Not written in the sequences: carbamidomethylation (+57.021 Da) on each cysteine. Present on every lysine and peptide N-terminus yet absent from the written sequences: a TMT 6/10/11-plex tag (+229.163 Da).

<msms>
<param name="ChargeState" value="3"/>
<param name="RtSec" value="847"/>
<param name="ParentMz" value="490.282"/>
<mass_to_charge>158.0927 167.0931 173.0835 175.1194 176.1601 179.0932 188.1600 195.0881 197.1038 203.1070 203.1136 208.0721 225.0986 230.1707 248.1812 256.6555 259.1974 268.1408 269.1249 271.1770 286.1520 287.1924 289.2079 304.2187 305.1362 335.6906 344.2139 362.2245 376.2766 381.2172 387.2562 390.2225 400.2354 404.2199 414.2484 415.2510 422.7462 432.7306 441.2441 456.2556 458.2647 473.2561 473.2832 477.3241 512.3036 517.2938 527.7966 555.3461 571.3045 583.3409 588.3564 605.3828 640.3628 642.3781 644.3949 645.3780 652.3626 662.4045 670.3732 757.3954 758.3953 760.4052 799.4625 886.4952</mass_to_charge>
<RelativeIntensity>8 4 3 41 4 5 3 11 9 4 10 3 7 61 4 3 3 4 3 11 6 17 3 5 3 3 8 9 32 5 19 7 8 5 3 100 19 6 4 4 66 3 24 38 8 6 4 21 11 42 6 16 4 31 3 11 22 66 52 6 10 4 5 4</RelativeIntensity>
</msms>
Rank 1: GQPASHGQTK (confident, 99%)
Mods: only the fixed ones | Molecular formula: C57[13C]8H107N17[15N]2O19 | Calculated monoisotopic mass: 1467.8200 Da | Intensity explained: 66% | Backbone bonds with an ion: 9 of 9 | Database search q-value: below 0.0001 | From protein: Large ribosomal subunit protein uL3m (Mrpl3, Q99N95) | Position in protein: 226-235 | Species: Mus musculus | Order taken from the database: none
Explained peaks: 167.09: HG-28 internal | 195.09: HG internal | 197.10: SH-28 internal | 225.10: SH internal | 230.17: tag ion | 259.20: a1 | 287.19: b1 | 376.28: y1 | 387.26: a2 | 400.24: y5^2 | 404.22: b6^2 | 415.25: b2 | 432.73: b7^2 | 477.32: y2 | 512.30: b3 | 527.80: y8^2 | 555.35: a4 | 583.34: b4 | 588.36: y3-17 | 605.38: y3 | 642.38: a5 | 644.39: y4-18 | 645.38: y4-17 | 652.36: b5-18 | 662.40: y4 | 670.37: b5 | 799.46: y5 | 886.50: y6

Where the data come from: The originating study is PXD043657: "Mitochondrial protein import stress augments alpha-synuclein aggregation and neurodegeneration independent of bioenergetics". The sample is from Mus musculus. The sample: material: spinal cord, Triton X-100 insoluble fraction; extract: 0.5% Triton X-100 insoluble fraction. Digestion: trypsin. Mass spectrometer used: Orbitrap Fusion Lumos.